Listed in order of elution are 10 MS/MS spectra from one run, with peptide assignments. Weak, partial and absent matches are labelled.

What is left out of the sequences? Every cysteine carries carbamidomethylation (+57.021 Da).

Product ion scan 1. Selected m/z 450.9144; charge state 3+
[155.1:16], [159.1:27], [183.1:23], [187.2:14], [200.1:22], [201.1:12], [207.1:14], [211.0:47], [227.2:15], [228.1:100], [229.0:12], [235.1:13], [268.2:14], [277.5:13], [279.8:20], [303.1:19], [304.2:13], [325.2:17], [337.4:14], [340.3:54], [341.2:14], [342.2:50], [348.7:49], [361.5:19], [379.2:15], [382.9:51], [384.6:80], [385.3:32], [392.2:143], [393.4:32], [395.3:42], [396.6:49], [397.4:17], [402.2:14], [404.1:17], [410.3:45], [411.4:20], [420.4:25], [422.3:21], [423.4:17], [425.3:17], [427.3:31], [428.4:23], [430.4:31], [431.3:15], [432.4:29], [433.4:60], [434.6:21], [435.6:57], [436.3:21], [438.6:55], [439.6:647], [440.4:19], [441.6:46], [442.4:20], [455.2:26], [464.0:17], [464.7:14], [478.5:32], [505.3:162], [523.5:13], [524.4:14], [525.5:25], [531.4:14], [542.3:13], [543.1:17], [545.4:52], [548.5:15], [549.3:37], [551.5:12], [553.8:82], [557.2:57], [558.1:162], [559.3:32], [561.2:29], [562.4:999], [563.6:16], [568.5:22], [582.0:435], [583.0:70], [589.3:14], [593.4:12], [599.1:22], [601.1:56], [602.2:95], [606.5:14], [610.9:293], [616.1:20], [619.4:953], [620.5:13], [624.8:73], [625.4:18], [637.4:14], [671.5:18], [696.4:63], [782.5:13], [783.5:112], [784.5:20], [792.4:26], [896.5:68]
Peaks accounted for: 420.4 = y3 +QHK[Label:13C(6)15N(2)]; 549.3 = y4 +E; 696.4 = y5 +F; 348.7 = y5(2+); 783.5 = y6 +S; 392.2 = y6(2+); 896.5 = y7 +I; 505.3 = y8(2+) +I; 562.4 = y9(2+) +N; 619.4 = y10(2+) +N; 228.1 = b2 +LN; 342.2 = b3 +N; 455.2 = b4 +I; 568.5 = b5 +I; 599.1 = b10(2+)
Suggested sequence: LNNIISFEQHK[Label:13C(6)15N(2)], near certain, 99%
Error: +2.3 ppm | Share of listed intensity explained: 43%

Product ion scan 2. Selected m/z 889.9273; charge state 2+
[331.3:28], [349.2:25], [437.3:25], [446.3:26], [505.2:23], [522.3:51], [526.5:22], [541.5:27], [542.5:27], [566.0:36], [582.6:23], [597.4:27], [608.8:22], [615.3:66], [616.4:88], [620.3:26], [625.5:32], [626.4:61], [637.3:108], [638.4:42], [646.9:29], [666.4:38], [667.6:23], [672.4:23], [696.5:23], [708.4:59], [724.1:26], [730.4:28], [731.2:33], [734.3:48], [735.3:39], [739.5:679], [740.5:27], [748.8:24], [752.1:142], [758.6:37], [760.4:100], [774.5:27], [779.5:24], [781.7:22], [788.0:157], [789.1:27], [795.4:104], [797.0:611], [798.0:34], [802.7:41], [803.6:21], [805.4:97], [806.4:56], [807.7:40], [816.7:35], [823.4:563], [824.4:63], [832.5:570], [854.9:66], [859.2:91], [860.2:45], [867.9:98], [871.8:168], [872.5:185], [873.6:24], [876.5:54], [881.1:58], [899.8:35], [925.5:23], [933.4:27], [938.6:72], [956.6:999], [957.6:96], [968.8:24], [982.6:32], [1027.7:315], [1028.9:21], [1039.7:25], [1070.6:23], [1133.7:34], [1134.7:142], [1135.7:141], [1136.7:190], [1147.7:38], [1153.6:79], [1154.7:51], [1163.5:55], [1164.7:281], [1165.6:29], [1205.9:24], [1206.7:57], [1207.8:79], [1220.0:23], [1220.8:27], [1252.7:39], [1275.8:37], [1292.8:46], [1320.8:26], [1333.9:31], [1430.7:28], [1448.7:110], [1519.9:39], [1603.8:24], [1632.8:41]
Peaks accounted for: 331.3 = y3 +ALK; 446.3 = y4 +D; 616.4 = y6 +GL; 956.6 = y9 +PGW; 1027.7 = y10 +A; 1164.7 = y11 +H; 1292.8 = y12 +Q; 646.9 = y12(2+); 739.5 = y14(2+) +GQ; 797.0 = y15(2+) +N[Deamidated]; 832.5 = y16(2+) +A; 615.3 = b6; 823.4 = b8 +HA; 1163.5 = b11 +PGW; 1448.7 = b14 +GLD; 760.4 = b15(2+) +A; 1632.8 = b16 +L; 938.6 = y9-H2O; 1147.7 = y11-NH3; 788.0 = y15-H2O(2+); 734.3 = b7-H2O; 805.4 = b8-H2O; 1430.7 = b14-H2O; 795.4 = a8; 824.4 = b8 isotope; 957.6 = y9 isotope; 1028.9 = y10 isotope; 1165.6 = y11 isotope
Suggested sequence: DAN[Deamidated]GQQHAPGWGLDALK, near certain, 98%
Error: +0.9 ppm | Share of listed intensity explained: 61%

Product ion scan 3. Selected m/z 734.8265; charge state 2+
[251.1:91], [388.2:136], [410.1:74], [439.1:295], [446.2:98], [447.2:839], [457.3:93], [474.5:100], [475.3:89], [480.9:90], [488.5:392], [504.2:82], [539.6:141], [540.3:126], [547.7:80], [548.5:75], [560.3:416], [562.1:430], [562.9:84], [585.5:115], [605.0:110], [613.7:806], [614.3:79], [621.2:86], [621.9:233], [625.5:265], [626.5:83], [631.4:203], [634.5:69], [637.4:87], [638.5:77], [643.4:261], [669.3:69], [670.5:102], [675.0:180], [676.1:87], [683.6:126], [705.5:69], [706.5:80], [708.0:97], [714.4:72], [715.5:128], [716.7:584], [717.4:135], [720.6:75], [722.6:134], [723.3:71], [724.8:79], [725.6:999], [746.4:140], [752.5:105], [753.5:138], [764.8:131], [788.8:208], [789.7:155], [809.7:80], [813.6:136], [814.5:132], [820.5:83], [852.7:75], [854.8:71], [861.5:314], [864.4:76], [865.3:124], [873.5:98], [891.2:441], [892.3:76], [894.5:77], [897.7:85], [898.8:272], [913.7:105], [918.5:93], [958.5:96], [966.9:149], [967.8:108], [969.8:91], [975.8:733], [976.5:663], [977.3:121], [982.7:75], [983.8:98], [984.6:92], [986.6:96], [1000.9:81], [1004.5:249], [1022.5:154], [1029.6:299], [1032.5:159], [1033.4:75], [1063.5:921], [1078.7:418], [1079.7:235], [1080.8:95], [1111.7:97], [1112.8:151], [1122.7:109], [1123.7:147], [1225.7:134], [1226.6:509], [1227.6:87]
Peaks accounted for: 447.2 = y3 +FDR[Label:13C(6)15N(4)]; 560.3 = y4 +I; 631.4 = y5 +A; 746.4 = y6 +D; 861.5 = y7 +D; 1063.5 = y9 +SD; 1226.6 = y10 +Y; 613.7 = y10(2+); 670.5 = y11(2+) +L; 723.3 = b6; 1022.5 = b9 +DAI; 388.2 = b3-H2O; 475.3 = b4-H2O; 1004.5 = b9-H2O; 725.6 = precursor-H2O(2+); 1227.6 = y10 isotope
Suggested sequence: ELYSDDDAIFDR[Label:13C(6)15N(4)], near certain, 99%
Error: -0.6 ppm | Share of listed intensity explained: 32%

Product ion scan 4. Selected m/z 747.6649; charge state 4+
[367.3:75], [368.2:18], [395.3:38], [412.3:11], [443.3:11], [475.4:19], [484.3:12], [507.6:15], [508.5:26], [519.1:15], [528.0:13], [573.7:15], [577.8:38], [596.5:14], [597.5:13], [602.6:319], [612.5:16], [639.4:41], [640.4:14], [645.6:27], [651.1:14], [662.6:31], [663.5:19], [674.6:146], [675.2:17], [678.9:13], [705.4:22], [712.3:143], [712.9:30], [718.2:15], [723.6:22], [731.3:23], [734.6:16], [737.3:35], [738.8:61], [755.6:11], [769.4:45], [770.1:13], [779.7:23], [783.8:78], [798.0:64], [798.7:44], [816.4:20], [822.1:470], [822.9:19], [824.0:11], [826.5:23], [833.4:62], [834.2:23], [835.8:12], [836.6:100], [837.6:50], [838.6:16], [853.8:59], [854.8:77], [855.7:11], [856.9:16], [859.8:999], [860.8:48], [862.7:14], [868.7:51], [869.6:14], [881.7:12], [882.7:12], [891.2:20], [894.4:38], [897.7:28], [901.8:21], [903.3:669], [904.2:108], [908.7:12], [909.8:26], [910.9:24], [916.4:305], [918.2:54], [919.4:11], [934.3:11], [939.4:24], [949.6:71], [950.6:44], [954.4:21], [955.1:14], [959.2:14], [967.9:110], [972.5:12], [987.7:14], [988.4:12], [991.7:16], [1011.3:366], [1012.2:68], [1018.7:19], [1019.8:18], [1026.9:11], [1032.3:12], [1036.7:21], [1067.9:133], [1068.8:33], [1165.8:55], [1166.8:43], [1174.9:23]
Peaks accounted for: 798.0 = y15(2+); 903.3 = y17(2+) +PL; 602.6 = y17(3+); 967.9 = y18(2+) +E; 1011.3 = y19(2+) +S; 674.6 = y19(3+); 1067.9 = y20(2+) +I; 712.3 = y20(3+); 822.1 = y23(3+) +DDV; 859.8 = y24(3+) +I; 916.4 = y26(3+) +GI; 836.6 = b8-H2O; 949.6 = b9-H2O; 837.6 = b8-H2O isotope
Suggested sequence: QLGIIDDVISEPLGGAHK[Label:13C(6)15N(2)]DIEQQALAIK[Label:13C(6)15N(2)], near certain, 99%
Error: -0.2 ppm | Share of listed intensity explained: 63%

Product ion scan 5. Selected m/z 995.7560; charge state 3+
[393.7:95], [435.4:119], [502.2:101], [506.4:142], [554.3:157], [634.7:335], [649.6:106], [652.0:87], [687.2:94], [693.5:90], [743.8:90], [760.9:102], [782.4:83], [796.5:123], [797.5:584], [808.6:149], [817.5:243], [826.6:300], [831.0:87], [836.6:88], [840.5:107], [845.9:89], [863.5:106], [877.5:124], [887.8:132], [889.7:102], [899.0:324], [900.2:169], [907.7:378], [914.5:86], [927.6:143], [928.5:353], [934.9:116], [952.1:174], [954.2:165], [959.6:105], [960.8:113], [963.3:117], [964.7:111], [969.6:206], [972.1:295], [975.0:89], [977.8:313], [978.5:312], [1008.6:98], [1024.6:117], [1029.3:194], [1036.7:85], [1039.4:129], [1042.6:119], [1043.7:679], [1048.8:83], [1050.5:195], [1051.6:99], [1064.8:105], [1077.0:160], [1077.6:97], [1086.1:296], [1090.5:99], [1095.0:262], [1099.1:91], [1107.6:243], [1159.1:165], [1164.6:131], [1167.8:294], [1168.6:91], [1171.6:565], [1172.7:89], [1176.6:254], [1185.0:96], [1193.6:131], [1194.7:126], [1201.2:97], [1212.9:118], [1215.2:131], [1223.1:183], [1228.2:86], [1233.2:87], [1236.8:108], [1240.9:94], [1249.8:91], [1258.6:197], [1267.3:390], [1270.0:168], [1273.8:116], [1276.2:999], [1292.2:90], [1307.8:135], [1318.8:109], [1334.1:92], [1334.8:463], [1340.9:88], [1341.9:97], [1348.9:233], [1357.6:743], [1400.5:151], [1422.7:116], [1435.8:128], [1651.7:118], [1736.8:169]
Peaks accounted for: 435.4 = y3 +YSR[Label:13C(6)15N(4)]; 506.4 = y4 +A; 634.7 = y5 +Q; 797.5 = y6 +Y; 928.5 = y7 +M; 1043.7 = y8 +D; 1171.6 = y9 +Q; 1334.8 = y10 +Y; 782.4 = y12(2+) +QT; 1318.8 = y22(2+); 1400.5 = y23(2+) +Y; 907.7 = b8; 1036.7 = b9 +E; 1107.6 = b10 +A; 1307.8 = b12 +SL; 1422.7 = b13 +D; 1651.7 = b15 +QT; 826.6 = b15(2+); 972.1 = b17(2+) +YQ; 1240.9 = b21(2+); 1276.2 = b22(2+) +A; 1357.6 = b23(2+) +Y; 899.0 = b16-H2O(2+); 1267.3 = b22-H2O(2+); 1176.6 = b20(2+) or b11-H2O; 1435.8 = y11 or y24(2+); 1172.7 = y9 isotope
Suggested sequence: DAYSFHADEASLDQTYQDMYQAYSR[Label:13C(6)15N(4)], near certain, 99%
Error: +0.9 ppm | Share of listed intensity explained: 46%

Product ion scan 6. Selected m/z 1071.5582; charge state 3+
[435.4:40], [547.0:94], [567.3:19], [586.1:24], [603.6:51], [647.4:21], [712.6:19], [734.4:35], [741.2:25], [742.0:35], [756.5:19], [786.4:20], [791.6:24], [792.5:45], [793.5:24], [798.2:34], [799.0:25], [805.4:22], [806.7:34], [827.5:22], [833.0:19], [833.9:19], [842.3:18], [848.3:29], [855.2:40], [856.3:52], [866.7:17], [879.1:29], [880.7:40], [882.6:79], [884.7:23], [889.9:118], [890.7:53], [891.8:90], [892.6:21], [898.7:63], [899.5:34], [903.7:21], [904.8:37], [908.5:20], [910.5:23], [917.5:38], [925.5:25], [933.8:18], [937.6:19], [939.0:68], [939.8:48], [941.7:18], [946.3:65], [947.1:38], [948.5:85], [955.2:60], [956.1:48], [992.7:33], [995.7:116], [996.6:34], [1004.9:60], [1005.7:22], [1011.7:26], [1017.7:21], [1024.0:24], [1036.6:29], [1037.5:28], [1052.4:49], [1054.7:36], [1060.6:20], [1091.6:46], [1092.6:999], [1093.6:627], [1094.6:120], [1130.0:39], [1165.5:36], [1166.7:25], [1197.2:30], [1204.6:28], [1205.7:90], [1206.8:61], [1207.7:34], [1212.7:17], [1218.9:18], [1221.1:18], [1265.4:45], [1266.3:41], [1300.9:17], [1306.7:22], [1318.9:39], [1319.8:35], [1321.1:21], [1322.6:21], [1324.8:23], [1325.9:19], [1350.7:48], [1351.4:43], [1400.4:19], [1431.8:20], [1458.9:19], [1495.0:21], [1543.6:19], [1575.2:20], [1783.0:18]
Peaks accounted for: 435.4 = y3 +HLR[Label:13C(6)15N(4)]; 647.4 = y5 +PD; 734.4 = y6 +S; 1092.6 = y10; 1205.7 = y11 +I; 1318.9 = y12 +L; 1265.4 = y23(2+); 884.7 = b9; 1091.6 = b11 +AK[Label:13C(6)15N(2)]; 891.8 = b17(2+); 948.5 = y17(2+) or b18(2+); 995.7 = y9 or b19-H2O(2+); 1093.6 = y10 isotope; 1206.8 = y11 isotope; 1319.8 = y12 isotope
Suggested sequence: VTVDVGIAEAK[Label:13C(6)15N(2)]PEDYDALLIPGGFSPDHLR[Label:13C(6)15N(4)], near certain, 99%
Error: +0.2 ppm | Share of listed intensity explained: 45%

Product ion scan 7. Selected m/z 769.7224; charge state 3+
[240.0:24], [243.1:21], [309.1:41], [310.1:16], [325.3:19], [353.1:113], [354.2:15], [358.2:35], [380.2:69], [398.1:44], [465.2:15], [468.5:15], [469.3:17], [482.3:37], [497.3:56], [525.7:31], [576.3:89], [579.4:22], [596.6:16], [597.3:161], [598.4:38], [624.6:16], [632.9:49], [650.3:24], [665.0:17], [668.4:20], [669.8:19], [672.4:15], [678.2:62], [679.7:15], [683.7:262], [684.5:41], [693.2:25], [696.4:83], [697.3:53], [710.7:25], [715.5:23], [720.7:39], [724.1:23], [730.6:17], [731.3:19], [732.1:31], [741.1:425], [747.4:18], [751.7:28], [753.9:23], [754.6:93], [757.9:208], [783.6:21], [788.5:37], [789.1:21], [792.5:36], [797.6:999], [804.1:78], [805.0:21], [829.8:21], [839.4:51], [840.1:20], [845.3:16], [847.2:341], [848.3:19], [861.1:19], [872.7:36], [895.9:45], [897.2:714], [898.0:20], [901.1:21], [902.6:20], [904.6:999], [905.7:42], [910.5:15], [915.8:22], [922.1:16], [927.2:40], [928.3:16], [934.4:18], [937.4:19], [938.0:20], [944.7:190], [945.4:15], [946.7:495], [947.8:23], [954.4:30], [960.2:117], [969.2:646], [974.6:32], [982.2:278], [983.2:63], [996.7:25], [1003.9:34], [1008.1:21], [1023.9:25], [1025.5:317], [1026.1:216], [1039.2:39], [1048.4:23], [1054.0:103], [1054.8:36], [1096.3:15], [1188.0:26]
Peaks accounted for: 576.3 = y9(2+); 632.9 = y10(2+) +L; 683.7 = y11(2+) +T; 741.1 = y12(2+) +D; 797.6 = y13(2+) +L; 847.2 = y14(2+) +V; 904.6 = y15(2+) +D; 969.2 = y16(2+) +E; 1025.5 = y17(2+) +L; 960.2 = y16-H2O(2+); 353.1 = b3-H2O; 597.3 = b5-H2O; 696.4 = b6-H2O; 354.2 = b3-H2O isotope; 598.4 = b5-H2O isotope
Suggested sequence: EQLEDVLDTLTDR[Label:13C(6)15N(4)]EENVLR[Label:13C(6)15N(4)], near certain, 99%
Error: -2.2 ppm | Share of listed intensity explained: 51%

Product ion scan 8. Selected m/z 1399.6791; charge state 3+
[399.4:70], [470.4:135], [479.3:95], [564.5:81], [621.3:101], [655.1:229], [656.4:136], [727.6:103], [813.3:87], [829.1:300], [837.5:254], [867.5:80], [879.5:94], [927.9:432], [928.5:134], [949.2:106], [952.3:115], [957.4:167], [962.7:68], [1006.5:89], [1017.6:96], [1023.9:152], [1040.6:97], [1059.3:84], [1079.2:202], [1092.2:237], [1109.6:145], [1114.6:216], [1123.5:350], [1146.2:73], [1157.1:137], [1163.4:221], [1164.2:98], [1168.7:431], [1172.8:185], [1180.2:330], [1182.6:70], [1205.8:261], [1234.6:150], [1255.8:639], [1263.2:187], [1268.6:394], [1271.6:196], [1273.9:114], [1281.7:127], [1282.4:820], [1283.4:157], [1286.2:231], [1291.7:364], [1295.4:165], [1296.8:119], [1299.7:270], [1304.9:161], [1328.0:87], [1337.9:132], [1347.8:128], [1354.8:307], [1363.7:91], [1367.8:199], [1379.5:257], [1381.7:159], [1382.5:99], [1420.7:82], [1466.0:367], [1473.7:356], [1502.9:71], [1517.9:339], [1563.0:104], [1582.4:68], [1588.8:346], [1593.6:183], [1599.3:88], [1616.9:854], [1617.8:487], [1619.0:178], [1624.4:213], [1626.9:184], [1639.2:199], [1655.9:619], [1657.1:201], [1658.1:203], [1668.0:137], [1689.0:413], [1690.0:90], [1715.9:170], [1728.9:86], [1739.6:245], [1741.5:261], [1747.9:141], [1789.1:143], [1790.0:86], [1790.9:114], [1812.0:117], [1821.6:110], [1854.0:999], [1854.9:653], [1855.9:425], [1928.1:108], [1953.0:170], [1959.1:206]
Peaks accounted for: 1354.8 = y11; 1655.9 = y14 +PGF; 1854.0 = y16 +PT; 927.9 = y16(2+); 1953.0 = y17 +V; 1255.8 = y23(2+); 1582.4 = y29(2+); 1079.2 = y30(3+) +A; 1517.9 = b13; 1616.9 = b14 +V; 1789.1 = b16 +AT; 1123.5 = b21(2+); 1172.8 = b22(2+) +V; 1271.6 = b24(2+) +PT; 1466.0 = b28(2+); 1747.9 = b33(2+); 962.7 = y7-H2O; 1282.4 = y24-H2O(2+); 1928.1 = b18-NH3; 1017.6 = b9-NH3 or y28(3+); 1617.8 = b14 isotope; 1790.0 = b16 isotope; 1854.9 = y16 isotope
Suggested sequence: NIVTEYQDALRDVVATGVQN[Deamidated]GVPTPGFSSSINYYDSYR, toss-up, 45% / NIVTEYQDALRDVVATGVQNGVPTPGFSSSIN[Deamidated]YYDSYR, long shot, 10%

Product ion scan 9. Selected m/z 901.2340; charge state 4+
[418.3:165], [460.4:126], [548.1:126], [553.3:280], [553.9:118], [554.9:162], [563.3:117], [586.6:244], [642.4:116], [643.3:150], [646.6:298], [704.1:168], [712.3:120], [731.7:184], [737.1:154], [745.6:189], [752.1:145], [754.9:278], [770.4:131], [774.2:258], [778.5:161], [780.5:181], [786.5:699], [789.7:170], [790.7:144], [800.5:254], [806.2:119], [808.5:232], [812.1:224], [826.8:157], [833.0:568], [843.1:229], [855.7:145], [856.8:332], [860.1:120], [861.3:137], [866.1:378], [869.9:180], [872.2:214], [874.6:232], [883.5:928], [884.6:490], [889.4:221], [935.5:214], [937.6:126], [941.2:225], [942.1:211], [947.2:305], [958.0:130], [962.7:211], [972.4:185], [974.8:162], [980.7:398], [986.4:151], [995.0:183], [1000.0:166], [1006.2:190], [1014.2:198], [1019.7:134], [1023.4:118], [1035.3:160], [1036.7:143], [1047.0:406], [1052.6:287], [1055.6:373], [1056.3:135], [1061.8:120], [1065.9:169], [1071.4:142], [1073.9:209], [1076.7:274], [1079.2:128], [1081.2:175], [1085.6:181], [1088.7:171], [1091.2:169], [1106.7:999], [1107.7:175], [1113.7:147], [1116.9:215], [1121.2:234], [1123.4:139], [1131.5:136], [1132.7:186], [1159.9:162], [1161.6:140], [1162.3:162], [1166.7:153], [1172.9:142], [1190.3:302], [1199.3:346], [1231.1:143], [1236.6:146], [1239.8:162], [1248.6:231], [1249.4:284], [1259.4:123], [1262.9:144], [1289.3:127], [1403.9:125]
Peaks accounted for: 460.4 = y4; 745.6 = y7 +VSV; 1106.7 = y10 +PTY; 947.2 = y18(2+); 855.7 = b15(2+); 1006.2 = b18(2+) +TEA; 1055.6 = b19(2+) +V; 1199.3 = b22(2+) +TEG; 1248.6 = b23(2+) +V; 1190.3 = b22-H2O(2+); 1107.7 = y10 isotope
Suggested sequence: LNVTAVYTIEQVK[Label:13C(6)15N(2)]EITEAVTEGVPTYVSVFAGR[Label:13C(6)15N(4)], long shot, 35%

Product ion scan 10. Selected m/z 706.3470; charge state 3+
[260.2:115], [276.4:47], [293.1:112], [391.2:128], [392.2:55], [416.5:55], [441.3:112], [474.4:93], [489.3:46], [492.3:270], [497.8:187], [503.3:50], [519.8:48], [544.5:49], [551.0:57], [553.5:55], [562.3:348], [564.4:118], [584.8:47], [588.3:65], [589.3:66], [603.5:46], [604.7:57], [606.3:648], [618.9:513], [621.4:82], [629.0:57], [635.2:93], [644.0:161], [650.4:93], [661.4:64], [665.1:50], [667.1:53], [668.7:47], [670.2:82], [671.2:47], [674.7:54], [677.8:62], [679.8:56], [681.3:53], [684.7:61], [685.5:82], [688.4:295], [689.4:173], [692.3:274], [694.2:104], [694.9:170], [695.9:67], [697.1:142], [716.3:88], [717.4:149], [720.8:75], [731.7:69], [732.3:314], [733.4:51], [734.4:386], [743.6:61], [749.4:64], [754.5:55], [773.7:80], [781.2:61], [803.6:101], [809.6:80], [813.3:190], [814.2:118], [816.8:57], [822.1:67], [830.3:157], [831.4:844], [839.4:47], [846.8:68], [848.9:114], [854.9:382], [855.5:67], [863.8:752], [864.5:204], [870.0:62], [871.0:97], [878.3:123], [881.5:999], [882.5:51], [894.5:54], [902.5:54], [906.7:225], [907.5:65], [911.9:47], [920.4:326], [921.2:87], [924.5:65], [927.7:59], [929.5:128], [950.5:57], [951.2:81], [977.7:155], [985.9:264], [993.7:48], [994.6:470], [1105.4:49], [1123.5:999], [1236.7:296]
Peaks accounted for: 260.2 = y2 +LK; 391.2 = y3 +M; 492.3 = y4 +T; 606.3 = y5 +N; 734.4 = y6 +Q; 881.5 = y7 +F; 441.3 = y7(2+); 994.6 = y8 +I; 644.0 = y10(2+) +YE; 732.3 = b6; 831.4 = b7 +V; 1236.7 = b10 +YEI; 618.9 = b10(2+); 692.3 = b11(2+) +F; 863.8 = b14(2+) +QNT; 929.5 = b15(2+) +M; 985.9 = b16(2+) +L; 588.3 = y5-H2O; 589.3 = y5-NH3; 716.3 = y6-H2O; 717.4 = y6-NH3; 854.9 = b14-H2O(2+); 920.4 = b15-H2O(2+); 474.4 = b4 or y4-H2O; 497.8 = y8(2+) or b8(2+); 562.3 = y9(2+) or b9(2+); 1123.5 = b9 or y9; 733.4 = b6 isotope; 882.5 = y7 isotope
Suggested sequence: [Delta:H(2)C(2)]-FNVSEEVYEIFQNTMLK, very likely, 85%
Error: +0.2 ppm | Share of listed intensity explained: 62%

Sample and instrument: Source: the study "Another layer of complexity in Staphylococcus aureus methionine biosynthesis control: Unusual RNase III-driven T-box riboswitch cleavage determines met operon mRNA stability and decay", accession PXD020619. organism=Staphylococcus aureus subsp. aureus str. Newman. Digestion of the proteins employed trypsin. These are CID spectra. Low-resolution MS/MS; allow 0.5 m/z on fragment masses.